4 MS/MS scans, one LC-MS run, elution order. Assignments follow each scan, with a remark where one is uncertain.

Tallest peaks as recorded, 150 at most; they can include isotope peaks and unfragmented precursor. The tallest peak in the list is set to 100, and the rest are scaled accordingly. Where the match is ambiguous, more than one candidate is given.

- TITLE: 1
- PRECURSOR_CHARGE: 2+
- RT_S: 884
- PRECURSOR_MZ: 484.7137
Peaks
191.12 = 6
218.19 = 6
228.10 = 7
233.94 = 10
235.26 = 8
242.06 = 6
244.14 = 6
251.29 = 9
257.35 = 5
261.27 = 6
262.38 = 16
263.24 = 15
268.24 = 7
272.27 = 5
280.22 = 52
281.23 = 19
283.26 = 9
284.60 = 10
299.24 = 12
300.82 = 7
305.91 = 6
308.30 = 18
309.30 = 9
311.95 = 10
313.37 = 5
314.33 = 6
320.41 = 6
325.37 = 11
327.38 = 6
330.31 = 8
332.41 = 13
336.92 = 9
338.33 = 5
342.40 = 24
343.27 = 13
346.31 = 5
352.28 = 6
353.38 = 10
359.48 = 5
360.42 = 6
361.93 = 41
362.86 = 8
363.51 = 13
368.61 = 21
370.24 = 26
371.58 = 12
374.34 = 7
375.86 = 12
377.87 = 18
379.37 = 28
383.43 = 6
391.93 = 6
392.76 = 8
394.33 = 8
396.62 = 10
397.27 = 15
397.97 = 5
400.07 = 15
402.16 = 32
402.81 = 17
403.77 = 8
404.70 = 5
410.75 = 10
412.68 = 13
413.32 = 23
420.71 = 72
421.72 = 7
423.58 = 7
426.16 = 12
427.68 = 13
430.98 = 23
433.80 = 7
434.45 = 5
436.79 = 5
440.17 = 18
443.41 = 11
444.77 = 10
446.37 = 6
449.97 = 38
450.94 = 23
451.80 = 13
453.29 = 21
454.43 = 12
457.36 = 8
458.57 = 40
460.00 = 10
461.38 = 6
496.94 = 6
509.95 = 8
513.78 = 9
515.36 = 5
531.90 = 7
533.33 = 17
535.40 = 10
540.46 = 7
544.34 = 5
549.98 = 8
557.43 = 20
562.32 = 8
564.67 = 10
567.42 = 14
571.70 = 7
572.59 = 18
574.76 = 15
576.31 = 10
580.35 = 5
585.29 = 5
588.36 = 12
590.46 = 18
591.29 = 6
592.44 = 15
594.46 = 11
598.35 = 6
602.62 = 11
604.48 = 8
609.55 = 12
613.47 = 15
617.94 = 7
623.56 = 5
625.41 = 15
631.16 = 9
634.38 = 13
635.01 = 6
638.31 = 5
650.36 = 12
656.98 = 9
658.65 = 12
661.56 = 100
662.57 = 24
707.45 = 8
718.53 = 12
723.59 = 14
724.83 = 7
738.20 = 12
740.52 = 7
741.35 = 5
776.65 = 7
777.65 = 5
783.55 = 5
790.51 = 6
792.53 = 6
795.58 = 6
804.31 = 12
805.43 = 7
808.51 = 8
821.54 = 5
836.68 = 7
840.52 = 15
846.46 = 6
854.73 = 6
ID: no reliable match
Observed mass: 967.413 Da

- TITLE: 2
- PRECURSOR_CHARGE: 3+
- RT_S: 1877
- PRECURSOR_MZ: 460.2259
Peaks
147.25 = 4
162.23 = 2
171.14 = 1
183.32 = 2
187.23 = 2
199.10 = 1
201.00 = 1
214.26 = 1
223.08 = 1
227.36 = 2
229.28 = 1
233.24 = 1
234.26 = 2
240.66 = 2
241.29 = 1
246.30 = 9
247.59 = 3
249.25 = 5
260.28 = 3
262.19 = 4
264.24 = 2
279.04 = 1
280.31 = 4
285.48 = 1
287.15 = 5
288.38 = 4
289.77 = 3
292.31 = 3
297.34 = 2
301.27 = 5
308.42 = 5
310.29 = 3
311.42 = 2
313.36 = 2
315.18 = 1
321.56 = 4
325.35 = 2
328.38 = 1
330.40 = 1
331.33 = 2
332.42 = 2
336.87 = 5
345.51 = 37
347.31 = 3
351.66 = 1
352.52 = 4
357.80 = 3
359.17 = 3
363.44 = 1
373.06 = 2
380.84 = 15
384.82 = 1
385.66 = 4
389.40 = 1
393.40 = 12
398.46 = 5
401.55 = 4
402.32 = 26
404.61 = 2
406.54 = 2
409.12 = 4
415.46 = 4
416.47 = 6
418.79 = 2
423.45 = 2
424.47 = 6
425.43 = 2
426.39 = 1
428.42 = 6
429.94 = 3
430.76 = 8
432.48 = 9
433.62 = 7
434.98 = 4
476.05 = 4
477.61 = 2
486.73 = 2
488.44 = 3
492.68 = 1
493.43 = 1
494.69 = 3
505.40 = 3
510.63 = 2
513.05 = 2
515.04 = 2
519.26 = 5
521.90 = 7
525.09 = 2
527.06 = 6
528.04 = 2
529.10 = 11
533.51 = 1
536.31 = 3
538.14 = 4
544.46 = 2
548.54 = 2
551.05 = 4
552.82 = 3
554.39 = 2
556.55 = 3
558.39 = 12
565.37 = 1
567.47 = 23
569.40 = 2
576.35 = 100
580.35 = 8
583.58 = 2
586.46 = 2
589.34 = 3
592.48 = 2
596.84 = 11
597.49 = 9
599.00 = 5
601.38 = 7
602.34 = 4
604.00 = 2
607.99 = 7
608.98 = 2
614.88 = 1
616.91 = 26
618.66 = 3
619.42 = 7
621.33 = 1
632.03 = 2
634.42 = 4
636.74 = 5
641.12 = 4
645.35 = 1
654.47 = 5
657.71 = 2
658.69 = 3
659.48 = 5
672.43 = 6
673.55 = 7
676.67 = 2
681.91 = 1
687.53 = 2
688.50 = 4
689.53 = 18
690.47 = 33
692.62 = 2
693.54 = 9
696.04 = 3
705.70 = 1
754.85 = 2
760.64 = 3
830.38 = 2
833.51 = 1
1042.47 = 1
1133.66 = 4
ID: [+57.0215]-STSGGTAALGC[+57.0215]LVK [0.65]
Observed mass: 1377.656 Da
Interpreted peaks: y1 (147.25) | y2 (246.30) | y5 (576.35) | y6 (689.53) | y7 (760.64) | y7(2+) (380.84) | b7 (619.42) | b8 (690.47) | b9(2+) (402.32) | b13(2+) (616.91) | b9-H2O(2+) (393.40) | y6(2+) or b8(2+) (345.51) | y12(2+) or b12(2+) (567.47)

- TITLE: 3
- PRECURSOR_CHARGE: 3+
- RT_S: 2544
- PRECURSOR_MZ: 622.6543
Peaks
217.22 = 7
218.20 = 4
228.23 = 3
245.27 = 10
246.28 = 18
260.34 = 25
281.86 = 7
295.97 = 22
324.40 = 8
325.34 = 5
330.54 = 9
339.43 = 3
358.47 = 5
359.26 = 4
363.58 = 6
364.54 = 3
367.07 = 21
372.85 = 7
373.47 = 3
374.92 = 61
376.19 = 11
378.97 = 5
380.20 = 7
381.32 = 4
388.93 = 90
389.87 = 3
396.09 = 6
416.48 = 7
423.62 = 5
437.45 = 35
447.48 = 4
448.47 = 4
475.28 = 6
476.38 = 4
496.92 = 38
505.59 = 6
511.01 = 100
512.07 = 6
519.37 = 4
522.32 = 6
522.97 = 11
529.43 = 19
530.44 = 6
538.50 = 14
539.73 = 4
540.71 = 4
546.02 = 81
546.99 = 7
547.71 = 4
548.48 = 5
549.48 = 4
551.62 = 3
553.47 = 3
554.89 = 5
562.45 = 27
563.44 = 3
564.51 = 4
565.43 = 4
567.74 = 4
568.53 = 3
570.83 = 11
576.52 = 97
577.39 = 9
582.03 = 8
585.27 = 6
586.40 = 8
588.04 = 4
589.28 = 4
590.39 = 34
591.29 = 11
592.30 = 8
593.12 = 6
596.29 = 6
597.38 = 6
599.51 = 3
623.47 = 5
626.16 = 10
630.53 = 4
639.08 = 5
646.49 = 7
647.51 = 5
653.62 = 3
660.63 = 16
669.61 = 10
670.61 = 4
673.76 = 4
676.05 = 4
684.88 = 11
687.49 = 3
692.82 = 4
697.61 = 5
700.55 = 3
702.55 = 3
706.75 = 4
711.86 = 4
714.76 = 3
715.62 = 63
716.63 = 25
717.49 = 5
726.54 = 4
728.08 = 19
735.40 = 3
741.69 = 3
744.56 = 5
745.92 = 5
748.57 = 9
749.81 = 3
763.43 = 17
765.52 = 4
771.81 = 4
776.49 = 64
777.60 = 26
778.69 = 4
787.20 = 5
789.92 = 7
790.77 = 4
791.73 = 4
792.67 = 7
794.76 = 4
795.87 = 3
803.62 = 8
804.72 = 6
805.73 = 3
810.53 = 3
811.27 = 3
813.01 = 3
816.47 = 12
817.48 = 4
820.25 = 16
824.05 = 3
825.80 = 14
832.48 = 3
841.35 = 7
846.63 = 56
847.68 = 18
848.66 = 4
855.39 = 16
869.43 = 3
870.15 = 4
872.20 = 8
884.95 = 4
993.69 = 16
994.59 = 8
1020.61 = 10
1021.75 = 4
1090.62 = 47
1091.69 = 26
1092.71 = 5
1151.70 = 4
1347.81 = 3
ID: ARPH[+57.0215]AWPFMVSLQLR [0.50]; or [+57.0215]-ARPHAWPFMVSLQLR [0.35]
Source protein: Neutrophil elastase (ELANE, P08246)
Observed mass: 1864.941 Da
Interpreted peaks, assuming the first: y4 (529.43) | y6 (715.62) | y8 (993.69) | y9 (1090.62) | y9(2+) (546.02) | y11 (1347.81) | y13(2+) (820.25) | b2 (228.23) | b4 (519.37) | b4(2+) (260.34) | b5 (590.39) | b5(2+) (295.97) | b6 (776.49) | b6(2+) (388.93) | b7(2+) (437.45) | b8 (1020.61) | b8(2+) (511.01) | b9 (1151.70) | b9(2+) (576.52) | b10(2+) (626.16) | b11(2+) (669.61) | b11-H2O(2+) (660.63) | b14(2+) or y7 (846.63) | y4+i (530.44) | b5+i (591.29) | y6+i (716.63) | b6+i (777.60) | y8+i (994.59) | b8+i (1021.75) | y9+i (1091.69)

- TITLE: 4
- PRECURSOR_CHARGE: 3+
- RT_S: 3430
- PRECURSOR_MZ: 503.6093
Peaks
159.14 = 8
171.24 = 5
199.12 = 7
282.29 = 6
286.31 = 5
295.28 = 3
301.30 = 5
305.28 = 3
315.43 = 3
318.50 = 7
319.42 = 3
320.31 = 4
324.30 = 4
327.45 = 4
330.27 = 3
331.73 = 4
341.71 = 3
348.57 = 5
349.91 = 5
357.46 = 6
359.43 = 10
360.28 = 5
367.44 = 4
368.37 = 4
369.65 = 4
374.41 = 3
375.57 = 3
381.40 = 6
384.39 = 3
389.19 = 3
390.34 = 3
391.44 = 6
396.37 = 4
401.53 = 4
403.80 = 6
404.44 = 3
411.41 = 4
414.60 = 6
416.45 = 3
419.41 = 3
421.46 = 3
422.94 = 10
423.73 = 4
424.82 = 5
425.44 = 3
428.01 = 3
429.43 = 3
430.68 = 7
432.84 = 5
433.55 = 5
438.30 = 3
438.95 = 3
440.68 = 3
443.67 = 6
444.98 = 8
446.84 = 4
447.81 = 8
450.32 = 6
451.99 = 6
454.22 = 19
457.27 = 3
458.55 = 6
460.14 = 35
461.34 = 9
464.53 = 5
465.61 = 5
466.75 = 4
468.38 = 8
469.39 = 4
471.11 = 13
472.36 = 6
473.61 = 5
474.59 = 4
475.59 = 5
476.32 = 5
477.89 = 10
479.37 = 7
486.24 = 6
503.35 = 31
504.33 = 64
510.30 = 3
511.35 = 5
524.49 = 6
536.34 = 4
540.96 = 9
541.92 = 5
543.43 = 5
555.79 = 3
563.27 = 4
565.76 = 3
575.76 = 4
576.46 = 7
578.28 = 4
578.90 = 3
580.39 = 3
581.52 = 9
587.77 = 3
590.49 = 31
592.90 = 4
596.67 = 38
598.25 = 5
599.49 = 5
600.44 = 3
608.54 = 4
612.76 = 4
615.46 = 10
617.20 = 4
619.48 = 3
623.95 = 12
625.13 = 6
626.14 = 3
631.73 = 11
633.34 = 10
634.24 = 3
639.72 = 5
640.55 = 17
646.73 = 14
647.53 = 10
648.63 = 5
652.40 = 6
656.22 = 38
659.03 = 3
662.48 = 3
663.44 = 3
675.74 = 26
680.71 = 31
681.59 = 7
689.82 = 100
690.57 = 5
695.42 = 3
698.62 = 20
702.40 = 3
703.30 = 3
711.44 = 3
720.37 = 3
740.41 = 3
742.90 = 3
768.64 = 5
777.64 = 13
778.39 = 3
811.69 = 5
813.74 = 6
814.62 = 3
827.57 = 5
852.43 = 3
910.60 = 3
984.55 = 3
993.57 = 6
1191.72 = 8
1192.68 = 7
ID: VVSVLTVLHQDWL [0.98]
Elemental formula: C71H113N17O19
Monoisotopic mass: 1507.8399 Da
Error: -22.4 ppm
Intensity explained: 20%
Cleavages seen: 3 of 12
Observed mass: 1507.806 Da
Interpreted peaks: y11(2+) (656.22) | b2 (199.12) | b11 (1191.72) | b11(2+) (596.67) | b12(2+) (689.82) | b7 or y5 (698.62) | imm(W) (159.14) | b11+i (1192.68)

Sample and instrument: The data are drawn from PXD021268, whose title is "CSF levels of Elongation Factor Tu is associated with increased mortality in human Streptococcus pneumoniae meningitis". Sample origin: Homo sapiens. Sample details: material: cerebrospinal fluid; clinical group: pneumococcal meningitis; time: hospital admission, before antibiotics. Proteolysis: trypsin. Precursors were fragmented using CID; instrument: LTQ Orbitrap. Fragment tolerance: 0.5 m/z.